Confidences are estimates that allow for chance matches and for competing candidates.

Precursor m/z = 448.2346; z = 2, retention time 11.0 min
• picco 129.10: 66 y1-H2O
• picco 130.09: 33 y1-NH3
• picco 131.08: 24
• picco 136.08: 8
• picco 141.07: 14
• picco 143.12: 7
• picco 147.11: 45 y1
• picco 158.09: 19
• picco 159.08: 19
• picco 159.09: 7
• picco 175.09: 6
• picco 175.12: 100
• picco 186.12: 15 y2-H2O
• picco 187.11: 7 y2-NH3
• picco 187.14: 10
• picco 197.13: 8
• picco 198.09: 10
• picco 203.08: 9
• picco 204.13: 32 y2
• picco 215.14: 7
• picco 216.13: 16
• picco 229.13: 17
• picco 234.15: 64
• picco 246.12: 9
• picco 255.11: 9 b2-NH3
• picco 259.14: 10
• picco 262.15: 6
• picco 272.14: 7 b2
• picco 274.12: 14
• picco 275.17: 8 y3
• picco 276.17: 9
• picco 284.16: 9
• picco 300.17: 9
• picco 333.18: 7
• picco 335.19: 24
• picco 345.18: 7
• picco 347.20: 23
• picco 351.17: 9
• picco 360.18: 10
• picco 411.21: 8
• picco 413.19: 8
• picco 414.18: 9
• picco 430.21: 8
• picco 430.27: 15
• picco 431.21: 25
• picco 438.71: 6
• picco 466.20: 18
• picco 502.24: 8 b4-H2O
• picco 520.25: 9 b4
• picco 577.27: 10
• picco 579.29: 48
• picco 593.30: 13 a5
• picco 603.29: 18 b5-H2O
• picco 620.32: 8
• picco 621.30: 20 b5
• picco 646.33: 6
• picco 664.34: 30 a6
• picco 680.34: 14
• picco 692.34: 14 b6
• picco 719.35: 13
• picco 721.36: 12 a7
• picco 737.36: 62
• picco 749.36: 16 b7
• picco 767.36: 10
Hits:
- RDFTTAGK, probability 0.99
Modifications: none
Calculated mass: 894.4559 Da
Mass error: -1.4 ppm
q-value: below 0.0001
Source protein: Putative sulfite reductase-associated electron transfer protein DsrK (Moth_1606, Q2RI27)
Protein positions: 128-135
Organism: Moorella thermoacetica
Precursor neutral mass: 894.455 Da
Residues the ladder does not order: R1-D2, F3-T4

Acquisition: The sample was prepared from Moorella thermoacetica ATCC 39073. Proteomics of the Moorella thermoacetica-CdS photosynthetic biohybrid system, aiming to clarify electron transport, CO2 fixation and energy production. The protease here was trypsin. How were the spectra acquired? On Orbitrap Fusion Lumos, using HCD.